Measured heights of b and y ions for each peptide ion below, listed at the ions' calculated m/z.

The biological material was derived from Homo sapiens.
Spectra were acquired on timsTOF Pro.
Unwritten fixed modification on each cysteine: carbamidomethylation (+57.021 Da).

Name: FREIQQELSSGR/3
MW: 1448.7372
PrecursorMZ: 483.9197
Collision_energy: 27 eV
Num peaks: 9
319.172 9 y3
406.204 91 y4
433.219 100 b3
519.289 97 y5
546.303 85 b4
648.331 73 y6
674.362 73 b5
802.421 74 b6
931.463 18 b7

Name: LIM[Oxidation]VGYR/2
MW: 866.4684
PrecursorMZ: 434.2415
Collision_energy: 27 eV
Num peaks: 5
338.182 26 y2
395.204 49 y3
494.272 23 y4
641.308 100 y5
754.392 32 y6

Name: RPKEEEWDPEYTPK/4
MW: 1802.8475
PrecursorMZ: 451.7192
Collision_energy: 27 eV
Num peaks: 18
244.166 38 y2
254.161 77 b2
256.153 72 b4^2+
320.674 56 b5^2+
345.213 53 y3
367.690 51 y6^2+
382.256 40 b3
385.196 31 b6^2+
478.235 52 b7^2+
508.277 61 y4
511.299 35 b4
518.243 32 y8^2+
535.749 100 b8^2+
584.275 54 b9^2+
637.319 39 y5
640.341 52 b5
734.372 23 y6
769.384 52 b6

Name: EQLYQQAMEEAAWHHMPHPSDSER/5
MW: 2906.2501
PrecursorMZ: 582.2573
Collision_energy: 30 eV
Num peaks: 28
258.108 22 b2
304.162 17 y2
345.656 23 y6^2+
371.193 53 b3
391.194 16 y3
414.186 33 y7^2+
462.712 44 y8^2+
506.221 30 y4
528.232 35 y9^2+
534.256 49 b4
593.253 27 y5
596.762 100 y10^2+
662.314 34 b5
665.291 30 y11^2+
690.305 84 y6
758.331 14 y12^2+
790.373 24 b6
793.849 15 y13^2+
827.364 30 y7
829.368 15 y14^2+
861.410 19 b7
893.889 18 y15^2+
924.417 34 y8
958.411 18 y16^2+
992.427 10 b16^2+
1023.931 15 y17^2+
1055.458 13 y9
1192.516 10 y10